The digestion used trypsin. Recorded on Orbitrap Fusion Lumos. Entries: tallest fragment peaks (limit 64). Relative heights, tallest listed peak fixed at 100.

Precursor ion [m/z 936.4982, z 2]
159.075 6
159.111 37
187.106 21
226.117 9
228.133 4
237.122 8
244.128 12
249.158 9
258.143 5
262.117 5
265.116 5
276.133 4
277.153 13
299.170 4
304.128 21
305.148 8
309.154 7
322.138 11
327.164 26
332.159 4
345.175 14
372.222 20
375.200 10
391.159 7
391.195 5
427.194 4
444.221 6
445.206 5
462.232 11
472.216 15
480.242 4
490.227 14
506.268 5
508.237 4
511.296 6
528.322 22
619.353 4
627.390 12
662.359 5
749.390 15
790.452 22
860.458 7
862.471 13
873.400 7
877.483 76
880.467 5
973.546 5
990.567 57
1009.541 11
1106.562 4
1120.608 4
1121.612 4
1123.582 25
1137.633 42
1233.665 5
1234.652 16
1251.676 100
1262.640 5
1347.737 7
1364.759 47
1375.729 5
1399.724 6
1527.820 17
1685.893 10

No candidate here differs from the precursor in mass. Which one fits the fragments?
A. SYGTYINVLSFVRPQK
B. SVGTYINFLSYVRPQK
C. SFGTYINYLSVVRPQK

It is B, SVGTYINFLSYVRPQK. Per candidate, the matched b and y ions number 3 for A, 15 for B and 3 for C.

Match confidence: secure, 99%
Fragment assignments:
1251.676,y10+
877.483,y7+
990.567,y8+
1364.759,y11+
1137.633,y9+
159.111,a2+
327.164,b4-H2O+
528.322,y4+
790.452,y6+
304.128,int. GTY-H2O
187.106,b2+
372.222,y3+
1527.820,y12+
1234.652,y10-NH3+
490.227,b5-H2O+
345.175,b4+
277.153,int. YI
627.390,y5+
244.128,b3+
462.232,int. NFLS
322.138,int. GTY
375.200,int. INF
1685.893,y14+
226.117,b3-H2O+
249.158,int. YI-CO
237.122,int. TY-CO
860.458,y7-NH3+
1347.737,y11-NH3+
511.296,y4-NH3+
159.075,int. GT
973.546,y8-NH3+
265.116,int. TY
262.117,int. NF
391.195,int. YIN
506.268,int. SYVR
1233.665,y10-H2O+
258.143,y2-NH3+
228.133,int. IN
1121.612,y9-NH3+ M+1
508.237,b5+
1120.608,y9-NH3+
480.242,a5+